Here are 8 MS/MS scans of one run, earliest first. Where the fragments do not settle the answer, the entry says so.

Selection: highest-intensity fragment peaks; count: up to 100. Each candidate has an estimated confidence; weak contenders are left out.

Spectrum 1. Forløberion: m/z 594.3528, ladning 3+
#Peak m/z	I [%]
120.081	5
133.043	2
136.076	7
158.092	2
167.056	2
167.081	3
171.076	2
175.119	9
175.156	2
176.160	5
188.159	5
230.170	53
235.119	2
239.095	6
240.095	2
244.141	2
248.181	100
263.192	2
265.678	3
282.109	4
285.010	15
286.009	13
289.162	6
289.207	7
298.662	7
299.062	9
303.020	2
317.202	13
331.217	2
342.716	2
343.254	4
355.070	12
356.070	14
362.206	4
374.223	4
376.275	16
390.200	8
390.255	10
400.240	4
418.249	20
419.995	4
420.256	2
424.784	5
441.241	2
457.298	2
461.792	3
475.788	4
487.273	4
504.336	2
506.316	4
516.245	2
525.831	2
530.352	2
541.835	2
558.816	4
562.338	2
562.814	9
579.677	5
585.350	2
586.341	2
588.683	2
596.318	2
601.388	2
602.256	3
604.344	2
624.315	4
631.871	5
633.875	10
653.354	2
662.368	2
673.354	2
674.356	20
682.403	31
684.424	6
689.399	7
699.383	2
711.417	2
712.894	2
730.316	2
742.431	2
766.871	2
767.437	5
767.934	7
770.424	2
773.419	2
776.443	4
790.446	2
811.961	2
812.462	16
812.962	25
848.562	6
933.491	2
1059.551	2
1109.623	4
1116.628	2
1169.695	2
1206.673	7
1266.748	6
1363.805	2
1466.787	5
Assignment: (tmt)-STRRLYAQ(deam)AQK(tmt)
How sure: 90%
Interpreted peaks: {"y_1": 376.275, "y_2": 504.336, "y_9": 1363.805, "y_9 2+": 682.403, "b_1": 317.202, "b_2": 418.249, "b_8": 1206.673, "b_2-H2O": 400.240, "a_1": 289.207, "a_2": 390.255, "parent-NH3 3+": 588.683, "immonium Y": 136.076, "tag ion": 230.170}

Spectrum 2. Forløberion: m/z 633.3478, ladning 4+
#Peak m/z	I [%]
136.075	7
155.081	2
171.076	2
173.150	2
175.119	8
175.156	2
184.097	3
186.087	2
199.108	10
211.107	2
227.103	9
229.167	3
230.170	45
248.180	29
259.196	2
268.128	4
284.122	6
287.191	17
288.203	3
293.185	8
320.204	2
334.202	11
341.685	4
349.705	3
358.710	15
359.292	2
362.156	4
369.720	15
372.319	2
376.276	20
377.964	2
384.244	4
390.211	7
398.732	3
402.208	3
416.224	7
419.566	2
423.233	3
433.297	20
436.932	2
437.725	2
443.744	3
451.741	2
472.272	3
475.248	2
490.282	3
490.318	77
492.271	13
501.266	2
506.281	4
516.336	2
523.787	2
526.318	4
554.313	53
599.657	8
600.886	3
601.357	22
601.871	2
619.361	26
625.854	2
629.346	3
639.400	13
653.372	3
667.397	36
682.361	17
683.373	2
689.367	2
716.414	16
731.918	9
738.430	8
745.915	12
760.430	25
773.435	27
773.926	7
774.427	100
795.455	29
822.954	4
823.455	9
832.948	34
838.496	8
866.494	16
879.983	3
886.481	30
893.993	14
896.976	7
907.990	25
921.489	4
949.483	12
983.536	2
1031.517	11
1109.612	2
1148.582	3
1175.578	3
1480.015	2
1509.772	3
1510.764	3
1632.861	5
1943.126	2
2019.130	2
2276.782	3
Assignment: (tmt)-GPP(ox)GLAGAP(ox)GLRGGAGPP(ox)GPEGGK(tmt)
How sure: 75%
Interpreted peaks: {"y_1": 376.276, "y_2": 433.297, "y_3": 490.318, "y_4": 619.361, "y_5": 716.414, "y_5 2+": 358.710, "y_6": 773.435, "y_7": 886.481, "y_7 2+": 443.744, "y_8": 983.536, "y_8 2+": 492.271, "y_16 2+": 832.948, "y_18 2+": 896.976, "b_1": 287.191, "b_2": 384.244, "b_4": 554.313, "b_5": 667.397, "b_6": 738.430, "b_7": 795.455, "b_8": 866.494, "b_12 2+": 653.372, "b_15 2+": 745.915, "b_16 2+": 774.427, "b_17 2+": 822.954, "b_19 2+": 907.990, "y_5-H2O 2+": 349.705, "y_13-H2O 2+": 682.361, "a_1": 259.196, "a_4": 526.318, "a_5": 639.400, "a_8": 838.496, "internal GP": 155.081, "internal P(ox)G": 171.076, "internal GGA": 186.087, "internal PE-CO": 199.108, "internal PP(ox)": 211.107, "internal PE": 227.103, "internal PP(ox)G": 268.128, "internal GPE": 284.122, "tag ion": 230.170}

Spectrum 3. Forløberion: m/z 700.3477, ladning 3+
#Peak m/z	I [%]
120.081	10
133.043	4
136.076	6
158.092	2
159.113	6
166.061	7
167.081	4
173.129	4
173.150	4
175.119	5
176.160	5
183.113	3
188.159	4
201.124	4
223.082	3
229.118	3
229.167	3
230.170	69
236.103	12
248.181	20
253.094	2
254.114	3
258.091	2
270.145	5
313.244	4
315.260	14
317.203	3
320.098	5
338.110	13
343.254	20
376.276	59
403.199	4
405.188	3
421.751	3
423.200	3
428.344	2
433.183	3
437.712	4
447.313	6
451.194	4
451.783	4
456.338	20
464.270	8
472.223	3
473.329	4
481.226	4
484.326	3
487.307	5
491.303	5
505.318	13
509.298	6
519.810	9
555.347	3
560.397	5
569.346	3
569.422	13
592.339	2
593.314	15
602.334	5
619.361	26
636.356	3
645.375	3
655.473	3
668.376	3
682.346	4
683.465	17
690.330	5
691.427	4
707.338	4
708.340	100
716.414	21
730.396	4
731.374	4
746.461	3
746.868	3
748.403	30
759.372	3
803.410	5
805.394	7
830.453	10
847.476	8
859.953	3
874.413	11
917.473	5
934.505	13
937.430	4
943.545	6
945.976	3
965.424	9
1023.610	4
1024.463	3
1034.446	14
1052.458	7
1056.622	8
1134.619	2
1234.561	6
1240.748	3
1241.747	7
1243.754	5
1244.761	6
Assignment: (tmt)-SFEDPC(cam)SLSVENEK(tmt)
How sure: 99%
Interpreted peaks: {"y_1": 376.276, "y_2": 505.318, "y_3": 619.361, "y_4": 748.403, "y_5": 847.476, "y_6": 934.505, "y_8": 1134.619, "b_1": 317.203, "b_2": 464.270, "b_3": 593.314, "b_4": 708.340, "b_5": 805.394, "b_6": 965.424, "b_7": 1052.458, "y_2-H2O": 487.307, "y_3-NH3": 602.334, "y_4-H2O": 730.396, "y_4-NH3": 731.374, "y_5-NH3": 830.453, "y_6-NH3": 917.473, "b_4-H2O": 690.330, "b_7-H2O": 1034.446, "b_9-H2O": 1234.561, "a_6": 937.430, "a_7": 1024.463, "internal SL-CO": 173.129, "internal SL-H2O": 183.113, "internal SL": 201.124, "internal VE": 229.118, "internal PC(cam)": 258.091, "immonium F": 120.081, "immonium C(cam)": 133.043, "tag ion": 230.170}

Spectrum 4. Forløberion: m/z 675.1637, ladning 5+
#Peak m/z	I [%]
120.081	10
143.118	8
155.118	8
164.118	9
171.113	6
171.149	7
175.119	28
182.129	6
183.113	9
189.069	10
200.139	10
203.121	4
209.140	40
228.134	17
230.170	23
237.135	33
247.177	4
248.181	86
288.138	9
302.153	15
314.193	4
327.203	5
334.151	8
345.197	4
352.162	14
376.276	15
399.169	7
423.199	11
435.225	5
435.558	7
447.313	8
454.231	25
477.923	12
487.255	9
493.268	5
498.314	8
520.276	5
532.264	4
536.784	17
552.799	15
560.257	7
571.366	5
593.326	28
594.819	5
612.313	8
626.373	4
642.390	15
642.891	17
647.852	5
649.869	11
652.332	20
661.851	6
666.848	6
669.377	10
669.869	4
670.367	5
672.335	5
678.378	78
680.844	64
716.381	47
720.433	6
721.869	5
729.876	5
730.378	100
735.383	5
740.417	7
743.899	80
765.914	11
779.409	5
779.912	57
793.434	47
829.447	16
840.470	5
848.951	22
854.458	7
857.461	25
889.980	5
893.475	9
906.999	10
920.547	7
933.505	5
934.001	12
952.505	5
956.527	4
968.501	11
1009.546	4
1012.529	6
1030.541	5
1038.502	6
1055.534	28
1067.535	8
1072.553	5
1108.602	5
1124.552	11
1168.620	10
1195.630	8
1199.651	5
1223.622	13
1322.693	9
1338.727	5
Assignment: (tmt)-HVDAHATLNDGVVVQVMGLLSNNNQALRR as its M+1 isotope
How sure: 99%
Interpreted peaks: {"y_1": 175.119, "y_8 2+": 493.268, "y_9": 1072.553, "y_9 2+": 536.784, "y_10 2+": 593.326, "y_11 2+": 649.869, "y_12 2+": 678.378, "y_13 2+": 743.899, "y_14 2+": 793.434, "y_15 2+": 857.461, "y_16 2+": 906.999, "y_17 2+": 956.527, "b_9 2+": 594.819, "b_10 2+": 652.332, "b_10 3+": 435.225, "b_11 2+": 680.844, "b_11 3+": 454.231, "b_12 2+": 730.378, "b_12 3+": 487.255, "b_13 2+": 779.912, "b_13 3+": 520.276, "b_14 2+": 829.447, "b_15 2+": 893.475, "y_2-NH3": 314.193, "y_4-NH3": 498.314, "y_5-NH3": 626.373, "y_6-NH3": 740.417, "y_7-NH3": 854.458, "y_8-NH3": 968.501, "y_9-NH3": 1055.534, "y_10-NH3": 1168.620, "y_12-NH3": 1338.727, "y_12-H2O 2+": 669.377, "y_12-NH3 2+": 669.869, "y_13-NH3 2+": 735.383, "y_15-NH3 2+": 848.951, "b_11-NH3 2+": 672.335, "b_12-NH3 2+": 721.869, "b_16-H2O 2+": 934.001, "internal GL-CO": 143.118, "internal GL": 171.113, "internal MG": 189.069, "internal LN-CO": 200.139, "internal LN": 228.134, "internal VMG": 288.138, "internal MGL": 302.153, "internal VVQ": 327.203, "internal VDAH": 423.199, "tag ion": 230.170, "b_10 3+ iso1": 435.558, "y_12-NH3 2+ iso1": 670.367}

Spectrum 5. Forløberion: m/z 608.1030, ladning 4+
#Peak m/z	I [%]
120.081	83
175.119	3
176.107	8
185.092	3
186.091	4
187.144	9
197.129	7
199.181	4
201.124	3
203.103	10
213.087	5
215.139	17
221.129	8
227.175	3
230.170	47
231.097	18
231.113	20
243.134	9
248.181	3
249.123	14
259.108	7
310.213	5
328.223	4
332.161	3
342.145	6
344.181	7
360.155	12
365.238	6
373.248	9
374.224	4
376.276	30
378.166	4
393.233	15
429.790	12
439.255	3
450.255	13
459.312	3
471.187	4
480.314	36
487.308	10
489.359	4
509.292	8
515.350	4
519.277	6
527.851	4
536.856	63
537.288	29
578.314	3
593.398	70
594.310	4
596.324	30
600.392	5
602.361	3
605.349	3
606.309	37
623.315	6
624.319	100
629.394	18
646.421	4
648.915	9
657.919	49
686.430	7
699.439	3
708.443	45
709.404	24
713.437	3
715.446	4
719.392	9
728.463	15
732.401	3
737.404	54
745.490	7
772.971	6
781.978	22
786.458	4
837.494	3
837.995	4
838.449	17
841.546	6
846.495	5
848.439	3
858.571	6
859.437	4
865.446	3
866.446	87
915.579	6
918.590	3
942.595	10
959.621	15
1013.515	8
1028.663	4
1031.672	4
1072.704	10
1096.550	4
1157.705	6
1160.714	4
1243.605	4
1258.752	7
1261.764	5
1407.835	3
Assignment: (tmt)-YGSSLEFTELLTLVNRK(tmt) as its M+1 isotope
How sure: 99%
Interpreted peaks: {"y_1": 376.276, "y_3": 646.421, "y_4": 745.490, "y_4 2+": 373.248, "y_5": 858.571, "y_5 2+": 429.790, "y_6": 959.621, "y_6 2+": 480.314, "y_7": 1072.704, "y_7 2+": 536.856, "y_8 2+": 593.398, "y_9 2+": 657.919, "y_10 2+": 708.443, "y_11 2+": 781.978, "y_12 2+": 846.495, "y_13 3+": 602.361, "b_1": 393.233, "b_2": 450.255, "b_3": 537.288, "b_4": 624.319, "b_5": 737.404, "b_6": 866.446, "b_7": 1013.515, "b_9": 1243.605, "y_2-NH3": 515.350, "y_3-NH3": 629.394, "y_4-NH3": 728.463, "y_5-NH3": 841.546, "y_6-NH3": 942.595, "y_7-H2O 2+": 527.851, "y_9-H2O 2+": 648.915, "y_10-H2O 2+": 699.439, "y_11-H2O 2+": 772.971, "y_12-H2O 2+": 837.494, "b_3-H2O": 519.277, "b_4-H2O": 606.309, "b_5-H2O": 719.392, "b_6-H2O": 848.439, "b_8-H2O": 1096.550, "a_1": 365.238, "a_3": 509.292, "a_4": 596.324, "a_5": 709.404, "a_6": 838.449, "internal LT-CO": 187.144, "internal LT-H2O": 197.129, "internal LL-CO": 199.181, "internal SL": 201.124, "internal TE-CO": 203.103, "internal TE-H2O": 213.087, "internal LT": 215.139, "internal FT-CO": 221.129, "internal LL": 227.175, "internal TE": 231.097, "internal FT-H2O": 231.113, "internal LE": 243.134, "internal FT": 249.123, "internal LLT-H2O": 310.213, "internal LLT": 328.223, "internal TEL": 344.181, "internal EFT-H2O": 360.155, "internal EFT": 378.166, "immonium F": 120.081, "tag ion": 230.170, "y_12-H2O 2+ iso1": 837.995}

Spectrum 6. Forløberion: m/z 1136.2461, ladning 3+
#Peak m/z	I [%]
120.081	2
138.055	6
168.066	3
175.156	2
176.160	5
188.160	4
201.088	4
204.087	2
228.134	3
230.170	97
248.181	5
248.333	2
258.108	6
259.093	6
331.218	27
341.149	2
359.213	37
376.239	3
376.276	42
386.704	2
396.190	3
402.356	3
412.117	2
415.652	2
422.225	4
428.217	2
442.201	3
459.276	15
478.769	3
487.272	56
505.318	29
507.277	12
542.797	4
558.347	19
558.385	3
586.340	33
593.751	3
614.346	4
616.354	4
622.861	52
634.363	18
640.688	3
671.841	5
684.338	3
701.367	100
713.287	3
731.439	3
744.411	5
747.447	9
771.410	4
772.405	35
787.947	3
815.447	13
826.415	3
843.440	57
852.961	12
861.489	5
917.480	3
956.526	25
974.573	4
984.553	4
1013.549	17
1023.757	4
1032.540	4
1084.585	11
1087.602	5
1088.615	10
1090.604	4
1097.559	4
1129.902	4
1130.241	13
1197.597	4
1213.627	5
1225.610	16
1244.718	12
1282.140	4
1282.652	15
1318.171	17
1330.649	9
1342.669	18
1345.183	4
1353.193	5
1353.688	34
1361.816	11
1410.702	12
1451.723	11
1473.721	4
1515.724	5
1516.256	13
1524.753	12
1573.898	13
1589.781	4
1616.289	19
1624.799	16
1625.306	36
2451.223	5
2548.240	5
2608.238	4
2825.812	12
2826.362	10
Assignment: (tmt)-EQVDAALGAEEMVEMLTDRNLNLEEK(tmt) as its M+1 isotope
How sure: 99%
Interpreted peaks: {"y_1": 376.276, "y_2": 505.318, "y_3": 634.363, "y_4": 747.447, "y_5": 861.489, "y_6": 974.573, "y_7": 1088.615, "y_8": 1244.718, "y_8 2+": 622.861, "y_12 2+": 852.961, "y_13 2+": 917.480, "y_15 2+": 1032.540, "y_19 2+": 1225.610, "y_22 2+": 1353.193, "y_23 2+": 1410.702, "b_1": 359.213, "b_2": 487.272, "b_3": 586.340, "b_4": 701.367, "b_5": 772.405, "b_6": 843.440, "b_7": 956.526, "b_8": 1013.549, "b_9": 1084.585, "b_10": 1213.627, "b_11": 1342.669, "b_12": 1473.721, "b_25 2+": 1515.724, "y_3-H2O": 616.354, "y_8-NH3 2+": 614.346, "y_24-NH3 2+": 1451.723, "b_4-NH3": 684.338, "b_6-NH3": 826.415, "a_1": 331.218, "a_2": 459.276, "a_3": 558.347, "a_5": 744.411, "a_6": 815.447, "parent-H2O 3+": 1129.902, "parent-NH3 3+": 1130.241, "internal AE": 201.088, "internal QV": 228.134, "internal DAA": 258.108, "internal EE": 259.093, "tag ion": 230.170, "y_22 2+ iso1": 1353.688}

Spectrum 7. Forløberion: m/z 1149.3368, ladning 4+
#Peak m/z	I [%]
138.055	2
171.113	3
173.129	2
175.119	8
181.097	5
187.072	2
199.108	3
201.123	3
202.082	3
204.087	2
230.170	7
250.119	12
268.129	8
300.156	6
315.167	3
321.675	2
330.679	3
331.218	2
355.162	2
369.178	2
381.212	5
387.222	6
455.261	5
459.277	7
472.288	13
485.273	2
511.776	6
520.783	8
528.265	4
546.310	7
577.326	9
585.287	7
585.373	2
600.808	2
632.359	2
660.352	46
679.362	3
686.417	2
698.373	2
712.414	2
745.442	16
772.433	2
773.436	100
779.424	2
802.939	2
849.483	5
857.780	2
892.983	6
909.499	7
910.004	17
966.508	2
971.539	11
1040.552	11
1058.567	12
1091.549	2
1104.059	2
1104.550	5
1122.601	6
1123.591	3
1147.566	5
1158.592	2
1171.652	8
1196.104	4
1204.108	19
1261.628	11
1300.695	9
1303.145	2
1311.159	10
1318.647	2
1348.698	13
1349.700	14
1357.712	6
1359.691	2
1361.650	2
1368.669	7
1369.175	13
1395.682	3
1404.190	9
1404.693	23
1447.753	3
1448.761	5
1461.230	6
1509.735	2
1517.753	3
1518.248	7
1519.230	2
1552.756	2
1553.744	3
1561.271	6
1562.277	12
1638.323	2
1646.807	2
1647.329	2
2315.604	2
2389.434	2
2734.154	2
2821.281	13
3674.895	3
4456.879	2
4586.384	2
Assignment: (tmt)-TQSNLPTSLEGLSNLADVDLSC(cam)NDLTRVPEC(cam)LYTLPSLR as its M+3 isotope
How sure: 98%
Interpreted peaks: {"y_1": 175.119, "y_4": 472.288, "y_5": 585.373, "y_6": 686.417, "y_7": 849.483, "y_9": 1122.601, "y_11": 1348.698, "y_12": 1447.753, "y_15 2+": 909.499, "y_18 2+": 1104.059, "y_19 2+": 1147.566, "y_20 2+": 1204.108, "y_21 2+": 1261.628, "y_22 2+": 1311.159, "y_23 2+": 1368.669, "y_24 2+": 1404.190, "y_26 2+": 1517.753, "y_27 2+": 1561.271, "b_1": 331.218, "b_2": 459.277, "b_3": 546.310, "b_4": 660.352, "b_5": 773.436, "b_7": 971.539, "b_8": 1058.567, "b_9": 1171.652, "b_10": 1300.695, "b_11": 1357.712, "y_4-NH3": 455.261, "y_24-NH3 2+": 1395.682, "y_27-NH3 2+": 1552.756, "b_8-H2O": 1040.552, "a_4": 632.359, "a_5": 745.442, "internal GL": 171.113, "internal SL-CO": 173.129, "internal PT-H2O": 181.097, "internal EG": 187.072, "internal PT": 199.108, "internal SL": 201.123, "internal SN": 202.082, "internal LEG": 300.156, "internal SNL": 315.167, "internal PTSLE": 528.265, "internal PTSLEG": 585.287, "tag ion": 230.170, "y_15 2+ iso1": 910.004, "y_11 iso1": 1349.700, "y_23 2+ iso1": 1369.175, "y_24 2+ iso1": 1404.693, "y_12 iso1": 1448.761, "y_26 2+ iso1": 1518.248}

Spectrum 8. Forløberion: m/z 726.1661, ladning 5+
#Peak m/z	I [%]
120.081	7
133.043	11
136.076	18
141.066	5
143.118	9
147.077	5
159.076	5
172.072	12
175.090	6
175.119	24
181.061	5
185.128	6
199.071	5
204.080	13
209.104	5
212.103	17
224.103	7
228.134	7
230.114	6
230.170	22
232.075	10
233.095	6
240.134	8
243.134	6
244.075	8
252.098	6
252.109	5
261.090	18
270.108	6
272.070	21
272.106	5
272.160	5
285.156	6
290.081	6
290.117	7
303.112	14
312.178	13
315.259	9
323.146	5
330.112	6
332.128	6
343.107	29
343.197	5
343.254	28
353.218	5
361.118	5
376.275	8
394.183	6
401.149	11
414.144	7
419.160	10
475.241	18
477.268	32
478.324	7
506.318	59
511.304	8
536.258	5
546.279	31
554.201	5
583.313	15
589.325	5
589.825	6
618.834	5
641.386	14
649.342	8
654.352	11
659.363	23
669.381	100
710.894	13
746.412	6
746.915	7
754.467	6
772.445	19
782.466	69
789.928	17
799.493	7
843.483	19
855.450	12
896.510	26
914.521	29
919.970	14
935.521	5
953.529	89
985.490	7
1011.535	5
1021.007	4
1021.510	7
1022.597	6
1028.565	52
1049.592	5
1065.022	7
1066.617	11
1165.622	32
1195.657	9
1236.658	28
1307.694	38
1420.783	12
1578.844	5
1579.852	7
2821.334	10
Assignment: (tmt)-LYYLNGIEC(cam)AASAMEMSAIAAHNAALLAYHR as its M+2 isotope
How sure: 99%
Interpreted peaks: {"y_1": 175.119, "y_2": 312.178, "y_3": 475.241, "y_4": 546.279, "y_5": 659.363, "y_6": 772.445, "y_7": 843.483, "y_8": 914.521, "y_9": 1028.565, "y_10": 1165.622, "y_10 2+": 583.313, "y_11": 1236.658, "y_11 2+": 618.834, "y_12": 1307.694, "y_12 2+": 654.352, "y_13": 1420.783, "y_13 2+": 710.894, "y_14 2+": 746.412, "y_15": 1578.844, "y_15 2+": 789.928, "y_16 2+": 855.450, "y_17 2+": 919.970, "y_18 2+": 985.490, "y_19 2+": 1021.007, "b_1": 343.254, "b_2": 506.318, "b_3": 669.381, "b_4": 782.466, "b_5": 896.510, "b_6": 953.529, "b_7": 1066.617, "b_8": 1195.657, "y_9-NH3": 1011.535, "b_6-H2O": 935.521, "b_7-NH3": 1049.592, "a_1": 315.259, "a_2": 478.324, "a_3": 641.386, "a_4": 754.467, "internal AS-H2O": 141.066, "internal AS": 159.076, "internal NG": 172.072, "internal AI": 185.128, "internal C(cam)A-CO": 204.080, "internal AH": 209.104, "internal AAS-H2O": 212.103, "internal LN": 228.134, "internal AAS": 230.114, "internal C(cam)A": 232.075, "internal ME-CO": 233.095, "internal IE": 243.134, "internal HN": 252.109, "internal ME": 261.090, "internal EC(cam)-H2O": 272.070, "internal SAM-H2O": 272.106, "internal SAI": 272.160, "internal LNG": 285.156, "internal EC(cam)": 290.081, "internal SAM": 290.117, "internal C(cam)AA": 303.112, "internal AHN": 323.146, "internal AME": 332.128, "internal EC(cam)A-H2O": 343.107, "internal SAIA": 343.197, "internal EC(cam)A": 361.118, "internal AAHN": 394.183, "internal SAME": 419.160, "immonium C(cam)": 133.043, "immonium Y": 136.076, "tag ion": 230.170, "y_14 2+ iso1": 746.915, "y_19 2+ iso1": 1021.510, "y_15 iso1": 1579.852}

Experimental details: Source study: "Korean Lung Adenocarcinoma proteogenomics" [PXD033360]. Source species: Homo sapiens. Sample conditions: material: lung tissue; clinical group: never-smoker lung adenocarcinoma without EGFR or ALK alteration; extract: tryptic peptides, high-pH reversed-phase fraction, global proteome; fraction: 21. The proteins underwent trypsin digestion. MS instrument: Q Exactive | fragmentation: HCD.